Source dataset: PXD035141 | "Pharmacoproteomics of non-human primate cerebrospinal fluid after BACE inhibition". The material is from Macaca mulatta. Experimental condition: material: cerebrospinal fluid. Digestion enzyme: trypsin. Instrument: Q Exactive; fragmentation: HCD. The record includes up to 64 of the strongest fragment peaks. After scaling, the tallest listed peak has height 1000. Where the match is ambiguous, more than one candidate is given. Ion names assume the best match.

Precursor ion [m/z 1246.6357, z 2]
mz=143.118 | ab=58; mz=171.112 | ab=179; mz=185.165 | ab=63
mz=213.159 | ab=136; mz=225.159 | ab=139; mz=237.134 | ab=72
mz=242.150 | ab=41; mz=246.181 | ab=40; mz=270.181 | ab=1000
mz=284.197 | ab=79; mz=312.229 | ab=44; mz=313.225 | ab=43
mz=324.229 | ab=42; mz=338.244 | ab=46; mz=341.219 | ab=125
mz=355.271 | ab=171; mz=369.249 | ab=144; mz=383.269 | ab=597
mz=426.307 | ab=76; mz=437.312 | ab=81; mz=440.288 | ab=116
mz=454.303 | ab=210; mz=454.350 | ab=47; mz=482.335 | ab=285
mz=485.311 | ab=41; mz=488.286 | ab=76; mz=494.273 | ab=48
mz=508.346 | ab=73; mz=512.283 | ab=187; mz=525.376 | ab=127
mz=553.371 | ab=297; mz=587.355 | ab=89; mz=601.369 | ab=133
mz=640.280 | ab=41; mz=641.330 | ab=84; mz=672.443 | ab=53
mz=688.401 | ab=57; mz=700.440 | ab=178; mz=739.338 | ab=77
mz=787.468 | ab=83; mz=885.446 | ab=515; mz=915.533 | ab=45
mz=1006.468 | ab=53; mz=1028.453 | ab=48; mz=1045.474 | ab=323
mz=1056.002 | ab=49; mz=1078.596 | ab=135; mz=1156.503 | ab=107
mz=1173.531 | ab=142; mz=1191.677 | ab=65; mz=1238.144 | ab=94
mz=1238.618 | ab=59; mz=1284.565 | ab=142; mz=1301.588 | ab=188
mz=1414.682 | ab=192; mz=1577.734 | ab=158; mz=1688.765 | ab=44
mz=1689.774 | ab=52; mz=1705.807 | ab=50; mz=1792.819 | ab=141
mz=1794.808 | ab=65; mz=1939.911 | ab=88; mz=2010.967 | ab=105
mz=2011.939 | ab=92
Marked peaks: y2 +VK (246.181) | y4 +EH (512.283) | y5 +E (641.330) | y7 +PF (885.446) | y8 +C[Carbamidomethyl] (1045.474) | y9 +Q (1173.531) | y10 +Q (1301.588) | y11 +L (1414.682) | y12 +Y (1577.734) | y13 +Q (1705.807) | y14 +S (1792.819) | y15 +F (1939.911) | y16 +A (2010.967) | b2 +GL (171.112) | b3 +V (270.181) | b4 +L (383.269) | b5 +V (482.335) | b6 +A (553.371) | b7 +F (700.440) | b8 +S (787.468) | b9 +Q (915.533) | b10 +Y (1078.596) | b11 +L (1191.677) | y4-H2O (494.273) | y8-NH3 (1028.453) | y9-NH3 (1156.503) | y10-NH3 (1284.565) | y13-NH3 (1688.765) | a2 (143.118) | a4 (355.271) | a6 (525.376) | a7 (672.443) | int. LV-CO (185.165) | int. LV (213.159) | int. HV (237.134) | int. LQ (242.150) | int. LVA (284.197) | int. VLV (312.229) | int. PFEEHV (739.338) | y13-NH3 isotope (1689.774)
Suggested sequence: GLVLVAFSQYLQQC[Carbamidomethyl]PFEEHVK - confident, 99%
Modifications: carbamidomethylation on C14; Precursor mass error: -0.0 ppm; Share of listed intensity explained: 76%; Backbone bonds with an ion: 16 of 20; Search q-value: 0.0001